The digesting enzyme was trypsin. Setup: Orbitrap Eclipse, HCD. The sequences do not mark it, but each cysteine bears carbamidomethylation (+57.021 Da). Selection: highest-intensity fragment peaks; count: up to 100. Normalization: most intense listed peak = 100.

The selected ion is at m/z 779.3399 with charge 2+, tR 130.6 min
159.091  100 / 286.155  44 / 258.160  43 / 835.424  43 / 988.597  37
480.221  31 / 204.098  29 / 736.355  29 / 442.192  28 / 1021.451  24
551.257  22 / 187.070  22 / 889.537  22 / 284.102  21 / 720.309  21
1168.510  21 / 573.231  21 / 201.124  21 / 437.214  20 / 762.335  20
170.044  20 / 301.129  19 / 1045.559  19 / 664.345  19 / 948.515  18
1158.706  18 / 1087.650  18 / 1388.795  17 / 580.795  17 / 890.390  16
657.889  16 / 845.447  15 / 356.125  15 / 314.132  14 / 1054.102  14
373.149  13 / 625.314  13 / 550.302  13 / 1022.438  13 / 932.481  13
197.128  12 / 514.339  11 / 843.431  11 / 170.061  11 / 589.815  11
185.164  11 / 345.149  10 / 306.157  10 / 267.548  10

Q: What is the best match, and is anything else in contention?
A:
1. WVYPSEQMFWNA | 0.99

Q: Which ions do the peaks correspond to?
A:
* 204.10 = y2
* 286.16 = b2
* 762.34 = b6
* 890.39 = b7
* 1021.45 = b8
* 1168.51 = b9
* 187.07 = y2-NH3
* 373.15 = y3-NH3
* 258.16 = a2
* 314.13 = int(PSE)
* 442.19 = int(PSEQ)
* 573.23 = int(PSEQM)
* 159.09 = W immonium

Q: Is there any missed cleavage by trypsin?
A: There are none.